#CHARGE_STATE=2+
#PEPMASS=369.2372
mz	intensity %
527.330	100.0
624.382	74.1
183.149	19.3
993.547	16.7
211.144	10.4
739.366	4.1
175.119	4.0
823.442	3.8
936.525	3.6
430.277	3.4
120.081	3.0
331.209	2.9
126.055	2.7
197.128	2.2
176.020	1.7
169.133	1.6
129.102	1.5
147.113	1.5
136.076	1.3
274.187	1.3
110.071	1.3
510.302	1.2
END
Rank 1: LPPVVGR
Estimated probability: 90%
Formula: C34H60N10O8 | Theoretical neutral mass: 736.4596 Da | Intensity explained: 84% | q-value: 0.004
Explained peaks:
169.13  internal-PV-CO
175.12  y1+
183.15  a2+
197.13  internal-PV
211.14  b2+
331.21  y3+
430.28  y4+
510.30  y5-NH3+
527.33  y5+
624.38  y6+

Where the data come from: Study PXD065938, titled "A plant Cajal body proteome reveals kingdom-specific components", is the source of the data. Organism(s): Nicotiana benthamiana. Sample conditions: material: leaf nuclear fractions and isolated Cajal bodies; extract: fluorescence-activated sorted nuclei and particles, crosslink reversed; method: label-free, Orbitrap Exploris 480, top20 HCD; pooled peak list. The proteins had been digested by trypsin. Fragment peaks have been charge-reduced to 1+ wherever their charge could be determined.